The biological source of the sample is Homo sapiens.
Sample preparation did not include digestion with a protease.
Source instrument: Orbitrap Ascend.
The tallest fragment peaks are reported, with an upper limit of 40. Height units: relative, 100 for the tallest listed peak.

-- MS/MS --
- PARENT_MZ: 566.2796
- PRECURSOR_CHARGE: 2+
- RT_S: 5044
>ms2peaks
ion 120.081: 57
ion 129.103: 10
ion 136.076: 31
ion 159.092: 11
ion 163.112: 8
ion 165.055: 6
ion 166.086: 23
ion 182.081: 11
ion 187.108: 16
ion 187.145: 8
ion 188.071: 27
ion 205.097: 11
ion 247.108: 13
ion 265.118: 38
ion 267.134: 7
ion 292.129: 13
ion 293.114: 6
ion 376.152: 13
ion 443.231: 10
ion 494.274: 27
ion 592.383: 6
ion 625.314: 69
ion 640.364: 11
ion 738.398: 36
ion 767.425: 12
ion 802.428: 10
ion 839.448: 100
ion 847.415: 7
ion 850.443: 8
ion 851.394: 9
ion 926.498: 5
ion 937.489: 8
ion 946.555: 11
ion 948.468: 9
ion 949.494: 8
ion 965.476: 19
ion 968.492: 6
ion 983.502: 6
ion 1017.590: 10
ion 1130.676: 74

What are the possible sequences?
#1 EYTLMRATF (confidence 0.99)

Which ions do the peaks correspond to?
y1: 166.086
y2: 267.134
y4: 494.274
y5: 625.314
y6: 738.398
y7: 839.448
b2: 293.114
b3-H2O: 376.152
b7-H2O: 847.415
b8-H2O: 948.468
a2: 265.118
F immonium: 120.081
Y immonium: 136.076